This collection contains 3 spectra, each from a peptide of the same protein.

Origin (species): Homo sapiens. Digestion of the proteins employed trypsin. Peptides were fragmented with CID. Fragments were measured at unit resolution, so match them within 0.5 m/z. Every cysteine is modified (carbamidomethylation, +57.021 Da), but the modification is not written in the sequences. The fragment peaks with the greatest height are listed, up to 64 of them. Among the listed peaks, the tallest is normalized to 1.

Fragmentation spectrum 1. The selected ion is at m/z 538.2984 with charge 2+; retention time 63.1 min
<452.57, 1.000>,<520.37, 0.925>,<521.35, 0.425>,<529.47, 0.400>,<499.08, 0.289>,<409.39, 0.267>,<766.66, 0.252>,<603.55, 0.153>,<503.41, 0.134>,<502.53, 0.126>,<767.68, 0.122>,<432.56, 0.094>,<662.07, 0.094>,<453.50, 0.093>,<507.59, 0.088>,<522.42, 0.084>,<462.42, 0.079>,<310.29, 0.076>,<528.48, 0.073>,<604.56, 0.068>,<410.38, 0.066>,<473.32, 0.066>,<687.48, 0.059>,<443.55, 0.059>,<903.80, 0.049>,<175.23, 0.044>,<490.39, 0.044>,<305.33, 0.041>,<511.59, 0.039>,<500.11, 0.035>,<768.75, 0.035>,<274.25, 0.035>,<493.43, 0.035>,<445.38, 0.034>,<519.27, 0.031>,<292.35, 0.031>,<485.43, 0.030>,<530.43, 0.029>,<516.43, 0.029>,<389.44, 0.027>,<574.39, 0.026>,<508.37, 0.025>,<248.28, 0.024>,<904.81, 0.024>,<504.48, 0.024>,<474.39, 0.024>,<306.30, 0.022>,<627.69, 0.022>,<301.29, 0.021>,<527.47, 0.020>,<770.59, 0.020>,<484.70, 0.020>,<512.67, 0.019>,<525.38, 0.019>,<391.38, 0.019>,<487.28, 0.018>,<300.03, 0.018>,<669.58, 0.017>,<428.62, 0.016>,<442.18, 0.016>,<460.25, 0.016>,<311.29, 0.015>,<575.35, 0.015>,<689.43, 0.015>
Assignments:
175.23 → y1
389.44 → y3
502.53 → y4
603.55 → y5
766.66 → y6
903.80 → y7
452.57 → y7(2+)
310.29 → b3
473.32 → b4
574.39 → b5
687.48 → b6
485.43 → y4-NH3
292.35 → b3-H2O
445.38 → a4
529.47 → p-H2O(2+)
474.39 → b4 iso1
604.56 → y5 iso1
767.68 → y6 iso1
904.81 → y7 iso1
Top hit: ATHYTITIR
Confidence: 99%

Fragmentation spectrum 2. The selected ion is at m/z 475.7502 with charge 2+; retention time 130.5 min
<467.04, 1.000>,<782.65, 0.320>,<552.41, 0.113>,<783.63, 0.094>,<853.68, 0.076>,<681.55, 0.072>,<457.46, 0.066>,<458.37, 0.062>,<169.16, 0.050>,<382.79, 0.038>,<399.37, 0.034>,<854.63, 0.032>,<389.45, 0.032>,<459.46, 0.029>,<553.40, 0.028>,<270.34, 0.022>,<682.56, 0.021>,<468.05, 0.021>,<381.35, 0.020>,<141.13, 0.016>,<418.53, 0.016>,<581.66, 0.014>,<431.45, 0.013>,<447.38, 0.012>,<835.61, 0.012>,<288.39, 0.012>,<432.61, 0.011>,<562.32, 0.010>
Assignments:
288.39 → y2
389.45 → y3
552.41 → y4
681.55 → y5
782.65 → y6
853.68 → y7
169.16 → b2
399.37 → b4
835.61 → y7-H2O
381.35 → b4-H2O
467.04 → p-H2O(2+)
553.40 → y4 iso1
682.56 → y5 iso1
783.63 → y6 iso1
854.63 → y7 iso1
Top hit: PATEYTLR
Confidence: 99%

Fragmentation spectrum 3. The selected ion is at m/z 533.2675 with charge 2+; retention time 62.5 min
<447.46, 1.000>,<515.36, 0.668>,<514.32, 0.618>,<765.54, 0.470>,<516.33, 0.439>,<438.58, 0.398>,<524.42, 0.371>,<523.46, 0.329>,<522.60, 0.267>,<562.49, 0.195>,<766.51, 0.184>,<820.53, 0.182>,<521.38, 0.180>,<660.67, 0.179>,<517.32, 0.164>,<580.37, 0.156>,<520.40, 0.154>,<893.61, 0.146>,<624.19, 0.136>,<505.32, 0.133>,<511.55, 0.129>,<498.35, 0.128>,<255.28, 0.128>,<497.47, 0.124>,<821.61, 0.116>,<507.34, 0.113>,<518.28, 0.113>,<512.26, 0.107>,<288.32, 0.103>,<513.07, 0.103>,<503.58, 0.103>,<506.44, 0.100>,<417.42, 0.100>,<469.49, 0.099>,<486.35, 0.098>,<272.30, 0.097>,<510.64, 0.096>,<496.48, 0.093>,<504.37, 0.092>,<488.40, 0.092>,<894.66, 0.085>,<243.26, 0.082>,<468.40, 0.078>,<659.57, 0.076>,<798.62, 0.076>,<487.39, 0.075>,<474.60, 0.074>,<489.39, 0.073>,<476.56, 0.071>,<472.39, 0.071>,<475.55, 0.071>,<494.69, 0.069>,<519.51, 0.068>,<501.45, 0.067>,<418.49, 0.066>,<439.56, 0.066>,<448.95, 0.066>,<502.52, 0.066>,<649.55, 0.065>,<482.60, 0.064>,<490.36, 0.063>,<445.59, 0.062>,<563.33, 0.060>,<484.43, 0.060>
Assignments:
288.32 → y2
417.42 → y3
580.37 → y4
765.54 → y6
893.61 → y7
447.46 → y7(2+)
486.35 → b5
649.55 → b6
468.40 → b5-H2O
524.42 → p-H2O(2+)
766.51 → y6 iso1
894.66 → y7 iso1
Top hit: TAQGQYELR
Confidence: 95%

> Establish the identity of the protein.
Tenascin (TNC, P24821).